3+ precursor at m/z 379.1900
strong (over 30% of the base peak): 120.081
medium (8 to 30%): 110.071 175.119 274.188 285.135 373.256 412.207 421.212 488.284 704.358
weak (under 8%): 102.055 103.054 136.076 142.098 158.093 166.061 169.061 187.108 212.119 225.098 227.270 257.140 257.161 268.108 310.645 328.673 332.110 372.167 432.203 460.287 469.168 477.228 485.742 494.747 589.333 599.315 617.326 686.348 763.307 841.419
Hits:
1. FFHSEDVVR, probability 0.99
Chemical formula: C52H74N14O15
Precursor mass error: +2.1 ppm
Matched intensity: 87%
Cleavages seen: 8 of 8
Specificity: one end was not made by the enzyme
What each peak is: {"Imm-F": 120.081, "y6": 704.358, "Imm-H": 110.071, "internal-FH": 285.135, "y2": 274.188, "y7 2+": 421.212, "y1": 175.119, "y3": 373.256, "y4": 488.284, "y7-H2O 2+": 412.207, "internal-FH-CO": 257.140, "b3": 432.203, "y5": 617.326, "internal-HS": 225.098, "y8-H2O 2+": 485.742, "y6-H2O": 686.348, "y2-NH3": 257.161, "internal-FHS": 372.167, "y1-NH3": 158.093, "y5-H2O": 599.315, "Imm-E": 102.055, "internal-HSED": 469.168, "y8 2+": 494.747, "internal-SED": 332.110, "y7": 841.419, "b6": 763.307}

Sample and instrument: Proteins were proteolysed with trypsin. The fragmentation method was HCD.